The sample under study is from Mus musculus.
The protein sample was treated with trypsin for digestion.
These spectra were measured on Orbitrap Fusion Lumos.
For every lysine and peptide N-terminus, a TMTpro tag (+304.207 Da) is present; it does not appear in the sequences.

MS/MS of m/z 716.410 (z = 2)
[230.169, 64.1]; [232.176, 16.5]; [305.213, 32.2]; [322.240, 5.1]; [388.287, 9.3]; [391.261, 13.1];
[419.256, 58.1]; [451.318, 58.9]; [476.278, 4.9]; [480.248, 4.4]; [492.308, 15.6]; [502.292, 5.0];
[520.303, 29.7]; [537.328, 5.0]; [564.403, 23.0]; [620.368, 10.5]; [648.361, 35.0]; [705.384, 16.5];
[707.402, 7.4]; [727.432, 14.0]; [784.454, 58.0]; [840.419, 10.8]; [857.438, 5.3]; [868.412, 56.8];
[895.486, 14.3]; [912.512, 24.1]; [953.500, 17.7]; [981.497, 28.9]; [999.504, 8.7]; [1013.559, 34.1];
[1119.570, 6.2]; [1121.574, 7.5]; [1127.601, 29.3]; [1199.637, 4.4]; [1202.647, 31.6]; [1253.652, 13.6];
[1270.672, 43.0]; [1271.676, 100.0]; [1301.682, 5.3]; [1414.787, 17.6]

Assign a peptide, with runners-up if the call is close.
NTQGM[Dioxidation]LK (90%)

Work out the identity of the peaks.
- 451.318: y1
- 419.256: b1
- 784.454: y4
- 868.412: b5
- 648.361: b3
- 1013.559: y6
- 305.213: tag ion
- 520.303: b2
- 981.497: b6
- 912.512: y5
- 564.403: y2
- 953.500: a6
- 705.384: b4
- 492.308: a2
- 895.486: y5-NH3
- 727.432: y3
- 391.261: a1
- 840.419: a5
- 620.368: a3
- 707.402: prec-H2O 2+
- 502.292: b2-H2O

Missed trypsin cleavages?
No.

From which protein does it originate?
Myosin-4 (Myh4, Q5SX39), residues 1649 to 1655.

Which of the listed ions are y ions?
y1, y2, y3, y4, y5 and y6.